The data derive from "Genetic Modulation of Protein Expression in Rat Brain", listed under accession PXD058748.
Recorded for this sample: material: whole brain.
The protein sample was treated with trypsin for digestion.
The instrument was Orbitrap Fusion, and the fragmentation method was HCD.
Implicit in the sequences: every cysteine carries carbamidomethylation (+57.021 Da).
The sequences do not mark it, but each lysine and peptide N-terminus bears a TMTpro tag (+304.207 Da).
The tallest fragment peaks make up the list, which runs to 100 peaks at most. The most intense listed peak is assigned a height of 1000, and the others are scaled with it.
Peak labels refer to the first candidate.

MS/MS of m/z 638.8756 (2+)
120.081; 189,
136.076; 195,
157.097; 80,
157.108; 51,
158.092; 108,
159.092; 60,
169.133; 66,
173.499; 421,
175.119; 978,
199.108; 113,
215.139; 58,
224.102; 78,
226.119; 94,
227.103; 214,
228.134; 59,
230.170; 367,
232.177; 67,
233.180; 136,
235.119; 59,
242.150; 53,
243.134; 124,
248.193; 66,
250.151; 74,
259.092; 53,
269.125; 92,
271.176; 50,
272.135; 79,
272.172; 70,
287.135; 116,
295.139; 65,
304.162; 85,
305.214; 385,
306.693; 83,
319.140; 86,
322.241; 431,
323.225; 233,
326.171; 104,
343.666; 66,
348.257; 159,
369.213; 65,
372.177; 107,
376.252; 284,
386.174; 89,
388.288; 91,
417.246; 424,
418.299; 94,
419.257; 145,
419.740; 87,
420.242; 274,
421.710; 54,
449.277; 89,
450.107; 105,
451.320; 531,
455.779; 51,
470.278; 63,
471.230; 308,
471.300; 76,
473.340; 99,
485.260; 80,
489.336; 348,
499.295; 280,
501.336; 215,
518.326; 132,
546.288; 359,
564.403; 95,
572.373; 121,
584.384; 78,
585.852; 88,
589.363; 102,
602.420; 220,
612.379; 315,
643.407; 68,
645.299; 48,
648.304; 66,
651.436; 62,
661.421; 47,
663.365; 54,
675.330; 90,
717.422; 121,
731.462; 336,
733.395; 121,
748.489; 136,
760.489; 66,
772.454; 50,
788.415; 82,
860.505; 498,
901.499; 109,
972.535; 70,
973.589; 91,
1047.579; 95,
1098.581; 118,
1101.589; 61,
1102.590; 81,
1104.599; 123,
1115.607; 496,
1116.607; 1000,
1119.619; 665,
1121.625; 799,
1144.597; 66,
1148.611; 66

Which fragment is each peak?
m/z 157.11: y(1)-H2O
m/z 158.09: y(1)-NH3
m/z 175.12: y(1)
m/z 287.14: y(2)-NH3
m/z 304.16: y(2)
m/z 305.21: whole tag
m/z 348.26: a(1)
m/z 372.18: int LEE
m/z 376.25: b(1)
m/z 417.25: y(3)
m/z 485.26: int LLEE
m/z 489.34: b(2)
m/z 546.29: y(4)
m/z 602.42: b(3)
m/z 675.33: y(5)
m/z 731.46: b(4)
m/z 788.42: y(6)
m/z 860.51: b(5)
m/z 901.50: y(7)
m/z 973.59: b(6)

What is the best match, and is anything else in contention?
ALLEEIER
Posterior probability: 99%

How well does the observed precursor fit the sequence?
From the calculated m/z, 638.8752, an error of +0.6 ppm follows.

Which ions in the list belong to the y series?
y1, y2, y3, y4, y5, y6 and y7.

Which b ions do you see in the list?
b1, b2, b3, b4, b5 and b6.